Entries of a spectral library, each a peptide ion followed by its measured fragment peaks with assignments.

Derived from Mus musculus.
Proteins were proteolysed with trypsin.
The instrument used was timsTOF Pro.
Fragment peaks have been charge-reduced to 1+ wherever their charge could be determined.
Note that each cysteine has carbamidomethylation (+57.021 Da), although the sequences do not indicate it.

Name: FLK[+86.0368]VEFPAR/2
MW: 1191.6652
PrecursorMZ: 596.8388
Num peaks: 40
286.2163 2
355.1726 2
356.1772 2
403.2329 2
447.2925 1 a3
475.2888 20 b3
518.2892 1
560.3260 2
563.3295 13
569.3105 4
574.3552 7 b4
586.7972 1
619.3173 25 y5
691.3806 1
703.4028 4 b5
715.4077 1
716.4077 2
718.3875 42 y6
777.4610 31
821.5092 1
830.4857 2
850.4758 2 b6
893.4782 1
915.5203 5
928.4901 2
929.4734 5
932.5188 49 y7
937.5013 3
975.5398 26
1045.6075 7 y8
1075.6273 2
1087.5135 4
1113.6129 2
1132.6305 3
1175.6375 5
1176.5673 1
1192.6696 100 prec
1194.3649 1
1195.5676 3
1560.8663 2
Estimated confidence: 90%